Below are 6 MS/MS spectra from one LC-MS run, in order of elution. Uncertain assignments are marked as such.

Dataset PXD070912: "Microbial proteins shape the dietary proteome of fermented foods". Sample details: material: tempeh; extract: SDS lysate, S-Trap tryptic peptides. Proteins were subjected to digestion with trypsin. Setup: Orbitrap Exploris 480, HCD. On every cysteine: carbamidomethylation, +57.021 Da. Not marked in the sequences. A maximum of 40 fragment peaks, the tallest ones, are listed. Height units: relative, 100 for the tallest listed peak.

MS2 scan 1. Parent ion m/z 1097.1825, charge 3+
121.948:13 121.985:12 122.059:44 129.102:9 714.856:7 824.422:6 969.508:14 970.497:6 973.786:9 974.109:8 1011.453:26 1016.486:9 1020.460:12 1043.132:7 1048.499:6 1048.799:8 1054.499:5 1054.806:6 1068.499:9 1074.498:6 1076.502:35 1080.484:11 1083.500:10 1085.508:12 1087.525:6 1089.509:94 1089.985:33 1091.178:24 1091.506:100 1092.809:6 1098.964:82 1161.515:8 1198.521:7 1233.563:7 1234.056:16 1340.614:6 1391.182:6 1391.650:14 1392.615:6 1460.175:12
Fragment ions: 969.508 y8, 714.856 y12++, 1068.499 y19++, 1233.563 y23++, 1340.614 y25++, 824.422 b7, 129.102 y1-H2O, 1083.500 b21-H2O++, 1091.178 precursor-H2O+++, 1091.506 precursor-NH3+++, 1234.056 y23++ isotope
What it could be:
1. ENKHTTIAASTSTTDTSDANHHPTTEHEKK 0.60

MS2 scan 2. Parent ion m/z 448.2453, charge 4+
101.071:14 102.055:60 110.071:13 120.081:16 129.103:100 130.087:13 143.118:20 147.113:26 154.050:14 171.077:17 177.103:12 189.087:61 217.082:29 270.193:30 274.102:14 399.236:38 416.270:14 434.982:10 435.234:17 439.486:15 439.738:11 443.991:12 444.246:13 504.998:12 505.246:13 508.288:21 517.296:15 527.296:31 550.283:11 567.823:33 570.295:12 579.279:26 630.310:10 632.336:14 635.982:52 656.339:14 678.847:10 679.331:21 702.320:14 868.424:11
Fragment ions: 147.113 y1, 517.296 y8++, 567.823 y9++, 632.336 y10++, 270.193 b2, 399.236 b3, 527.296 b4, 656.339 b5, 129.103 y1-H2O, 130.087 y1-NH3, 508.288 y8-H2O++, 868.424 b7-H2O, 443.991 precursor-NH3++++, 101.071 immonium Q, 102.055 immonium E, 110.071 immonium H, 444.246 precursor-NH3++++ isotope
What it could be:
1. RLEQETEEKIHHLK 0.90
Mods: none
Chemical formula: C77H128N24O25
Theoretical neutral mass: 1788.9482 Da

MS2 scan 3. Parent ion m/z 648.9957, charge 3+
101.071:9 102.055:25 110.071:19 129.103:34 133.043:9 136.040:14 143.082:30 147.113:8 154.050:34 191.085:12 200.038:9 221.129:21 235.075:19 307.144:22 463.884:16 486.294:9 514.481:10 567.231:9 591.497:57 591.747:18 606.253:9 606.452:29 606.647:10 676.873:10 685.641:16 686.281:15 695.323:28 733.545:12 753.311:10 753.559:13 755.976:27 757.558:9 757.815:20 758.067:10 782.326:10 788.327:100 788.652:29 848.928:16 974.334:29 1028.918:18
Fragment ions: 147.113 y1, 486.294 y4, 848.928 y16++, 129.103 y1-H2O, 221.129 a2, 102.055 immonium E, 110.071 immonium H
What it could be:
1. TFGATHTVNSAKEDPIEK 0.60

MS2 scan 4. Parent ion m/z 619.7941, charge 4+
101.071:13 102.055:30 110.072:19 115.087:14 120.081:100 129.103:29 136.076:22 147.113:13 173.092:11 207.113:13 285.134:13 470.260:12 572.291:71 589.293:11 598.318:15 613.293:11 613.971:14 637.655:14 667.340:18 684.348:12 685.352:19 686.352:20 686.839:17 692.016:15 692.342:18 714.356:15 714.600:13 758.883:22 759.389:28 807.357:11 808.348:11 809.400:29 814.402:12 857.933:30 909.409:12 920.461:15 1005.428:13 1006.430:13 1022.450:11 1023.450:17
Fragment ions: 147.113 y1, 589.293 y6, 920.461 y17++, 613.971 y17+++, 637.655 y18+++, 692.016 y19+++, 129.103 y1-H2O, 102.055 a1, 173.092 a2, 101.071 immonium Q, 136.076 immonium Y
What it could be:
1. EASDYASETAQKTKDYVGDAAQK 0.60

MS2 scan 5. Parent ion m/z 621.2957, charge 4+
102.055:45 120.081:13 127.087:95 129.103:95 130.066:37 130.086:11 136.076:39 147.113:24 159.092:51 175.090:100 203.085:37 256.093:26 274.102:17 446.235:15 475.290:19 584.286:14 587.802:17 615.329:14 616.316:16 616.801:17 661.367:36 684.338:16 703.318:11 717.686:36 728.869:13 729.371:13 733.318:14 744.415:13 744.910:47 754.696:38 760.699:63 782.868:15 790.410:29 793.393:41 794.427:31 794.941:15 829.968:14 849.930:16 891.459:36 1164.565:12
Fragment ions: 147.113 y1, 475.290 y4, 661.367 y5, 790.410 y6, 891.459 y7, 446.235 y7++, 1164.565 y9, 782.868 y13++, 717.686 y19+++, 760.699 y20+++, 203.085 b2, 733.318 b7, 703.318 b14++, 129.103 y1-H2O, 130.086 y1-NH3, 175.090 a2, 102.055 immonium E, 159.092 immonium W
What it could be:
1. AMETGKDGKEAAESWTEWAKEK 0.99
Mods: none
Chemical formula: C107H164N28O38S
Theoretical neutral mass: 2481.1482 Da

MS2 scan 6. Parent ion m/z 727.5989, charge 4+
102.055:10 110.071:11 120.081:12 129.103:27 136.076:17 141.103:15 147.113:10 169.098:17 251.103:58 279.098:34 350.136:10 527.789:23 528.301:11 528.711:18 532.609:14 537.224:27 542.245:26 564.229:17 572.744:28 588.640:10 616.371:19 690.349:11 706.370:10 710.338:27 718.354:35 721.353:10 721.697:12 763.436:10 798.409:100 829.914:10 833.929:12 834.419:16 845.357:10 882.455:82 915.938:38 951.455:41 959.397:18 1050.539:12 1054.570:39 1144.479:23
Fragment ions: 147.113 y1, 616.371 y6, 763.436 y7, 1054.570 y10, 527.789 y10++, 706.370 y13++, 798.409 y15++, 532.609 y15+++, 833.929 y16++, 882.455 y17++, 588.640 y17+++, 845.357 b10, 959.397 b11, 537.224 b12++, 1144.479 b13, 572.744 b13++, 129.103 y1-H2O, 528.711 b12-NH3++, 564.229 b13-NH3++, 141.103 int AP-CO, 169.098 int AP, 542.245 int PSIED, 102.055 immonium E, 110.071 immonium H, 120.081 immonium F, 136.076 immonium Y
What it could be:
1. GGGGYHGSATNNAPAPSIEDPGHFPTLSAK 0.90
Mods: none
Chemical formula: C126H187N37O43
Theoretical neutral mass: 2906.3583 Da